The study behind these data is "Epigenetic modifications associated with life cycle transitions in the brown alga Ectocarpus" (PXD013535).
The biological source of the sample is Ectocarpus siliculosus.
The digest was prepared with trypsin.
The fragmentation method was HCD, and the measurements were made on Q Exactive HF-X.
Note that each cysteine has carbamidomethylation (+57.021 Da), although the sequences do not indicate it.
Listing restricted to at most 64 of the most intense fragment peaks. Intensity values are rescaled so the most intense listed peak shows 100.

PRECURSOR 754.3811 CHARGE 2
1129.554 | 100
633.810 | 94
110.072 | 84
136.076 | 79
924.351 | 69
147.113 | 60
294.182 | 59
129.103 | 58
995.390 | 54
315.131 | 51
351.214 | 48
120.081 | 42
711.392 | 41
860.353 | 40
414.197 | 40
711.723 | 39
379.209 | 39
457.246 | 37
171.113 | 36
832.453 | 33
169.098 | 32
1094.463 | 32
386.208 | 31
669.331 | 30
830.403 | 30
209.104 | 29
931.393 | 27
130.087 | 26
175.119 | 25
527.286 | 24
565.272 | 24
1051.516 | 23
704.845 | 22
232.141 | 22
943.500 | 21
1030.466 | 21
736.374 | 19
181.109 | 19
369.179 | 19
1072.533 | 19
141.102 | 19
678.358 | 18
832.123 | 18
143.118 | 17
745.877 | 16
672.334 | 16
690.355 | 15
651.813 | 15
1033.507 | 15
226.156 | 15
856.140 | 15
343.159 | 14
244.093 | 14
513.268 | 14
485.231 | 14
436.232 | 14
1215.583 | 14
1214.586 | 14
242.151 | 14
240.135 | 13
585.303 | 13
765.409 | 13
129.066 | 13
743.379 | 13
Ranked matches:
* VAAHGELSASQYFK	99%
PTMs: none
Calculated monoisotopic mass: 1506.7467 Da
Error: +0.6 ppm
Share of listed intensity explained: 58%
Cleavages seen: 13 of 13
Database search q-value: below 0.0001
Source protein: Sorting nexin 1 (SNX1, D8LM83)
Neutral mass: 1506.748 Da
Order not shown by the fragments: none
Ions assigned:
1129.554 | 100 <y10>
633.810 | 94 <y11++>
110.072 | 84 <imm H>
136.076 | 79 <imm Y>
924.351 | 69 <none>
147.113 | 60 <y1>
294.182 | 59 <y2>
129.103 | 58 <y1-H2O>
995.390 | 54 <none>
315.131 | 51 <none>
351.214 | 48 <a4>
120.081 | 42 <imm F>
711.392 | 41 <none>
860.353 | 40 <none>
414.197 | 40 <none>
711.723 | 39 <none>
379.209 | 39 <b4>
457.246 | 37 <y3>
171.113 | 36 <b2>
832.453 | 33 <none>
169.098 | 32 <none>
1094.463 | 32 <none>
386.208 | 31 <none>
669.331 | 30 <y12++>
830.403 | 30 <y7>
209.104 | 29 <int. AH>
931.393 | 27 <none>
130.087 | 26 <y1-NH3>
175.119 | 25 <none>
527.286 | 24 <none>
565.272 | 24 <b6>
1051.516 | 23 <b11>
704.845 | 22 <y13++>
232.141 | 22 <none>
943.500 | 21 <y8>
1030.466 | 21 <none>
736.374 | 19 <none>
181.109 | 19 <int. AH-CO>
369.179 | 19 <none>
1072.533 | 19 <y9>
141.102 | 19 <none>
678.358 | 18 <b7>
832.123 | 18 <none>
143.118 | 17 <a2>
745.877 | 16 <p-NH3++>
672.334 | 16 <y5>
690.355 | 15 <none>
651.813 | 15 <none>
1033.507 | 15 <b11-H2O>
226.156 | 15 <none>
856.140 | 15 <none>
343.159 | 14 <none>
244.093 | 14 <none>
513.268 | 14 <none>
485.231 | 14 <none>
436.232 | 14 <b5>
1215.583 | 14 <b12 iso1>
1214.586 | 14 <b12>
242.151 | 14 <b3>
240.135 | 13 <none>
585.303 | 13 <y4>
765.409 | 13 <none>
129.066 | 13 <none>
743.379 | 13 <y6>
Another precursor seems to contribute: AGADVVAPSDM[Oxidation]MDGR, charge 2, m/z 754.33; its peaks: 129.066 b2, 175.119 y1, 232.141 y2, 315.131 b4, 414.197 b5, 513.268 b6, 924.351 y8, 995.390 y9, 1094.463 y10